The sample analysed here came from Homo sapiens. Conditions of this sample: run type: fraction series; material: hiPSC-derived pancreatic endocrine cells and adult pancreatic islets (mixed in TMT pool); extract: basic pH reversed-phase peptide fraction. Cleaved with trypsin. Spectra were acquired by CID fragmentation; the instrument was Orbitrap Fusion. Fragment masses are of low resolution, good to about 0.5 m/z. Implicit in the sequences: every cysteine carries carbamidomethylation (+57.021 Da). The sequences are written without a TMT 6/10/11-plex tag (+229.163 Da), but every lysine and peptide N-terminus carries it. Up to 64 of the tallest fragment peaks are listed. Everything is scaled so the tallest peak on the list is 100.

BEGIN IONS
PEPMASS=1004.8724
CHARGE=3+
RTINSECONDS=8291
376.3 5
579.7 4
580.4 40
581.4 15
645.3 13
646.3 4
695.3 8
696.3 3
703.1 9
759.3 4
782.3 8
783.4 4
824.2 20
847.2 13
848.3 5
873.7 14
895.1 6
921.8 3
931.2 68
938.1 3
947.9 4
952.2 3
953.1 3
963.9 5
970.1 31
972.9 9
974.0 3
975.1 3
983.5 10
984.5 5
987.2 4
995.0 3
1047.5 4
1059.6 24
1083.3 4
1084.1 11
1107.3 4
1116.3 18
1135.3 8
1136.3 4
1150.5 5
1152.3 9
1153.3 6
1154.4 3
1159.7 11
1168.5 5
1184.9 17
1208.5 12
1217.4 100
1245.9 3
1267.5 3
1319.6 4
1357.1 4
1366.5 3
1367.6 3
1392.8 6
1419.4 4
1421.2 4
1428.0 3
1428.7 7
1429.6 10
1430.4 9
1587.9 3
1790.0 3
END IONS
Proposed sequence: ATQDSDTVKLEVDQELSN(+0.98)GFK [0.98]
Elemental formula: C122[13C]12H217N28[15N]3O46 | Error: +1.5 ppm | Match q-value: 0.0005 | From protein: Torsin-1A-interacting protein 1 (TOR1AIP1, Q5JTV8) | Position in protein: 450-470 | Protein's organism: Homo sapiens | Measured neutral mass: 3011.595 Da
Assigned peaks: 376.3 = y1 | 580.4 = y3 | 581.4 = y3 13C | 645.3 = b4 | 646.3 = b4 13C | 695.3 = y4 | 696.3 = y4 13C | 703.1 = b9++ | 759.3 = b10++ | 782.3 = y5 | 783.4 = y5 13C | 824.2 = b11++ | 847.2 = b6 | 848.3 = b6 13C | 873.7 = b12++ | 931.2 = b13++ | 983.5 = y13++ | 995.0 = b14++ | 1047.5 = b8 | 1059.6 = b15++ | 1084.1 = y15++ | 1116.3 = b16++ | 1150.5 = b17-H2O++ | 1152.3 = y8 | 1153.3 = y8 13C | 1159.7 = b17++ | 1184.9 = y17++ | 1208.5 = b18-NH3++ or b18-H2O++ | 1217.4 = b18++ | 1267.5 = y9 | 1366.5 = y10 | 1367.6 = y10 13C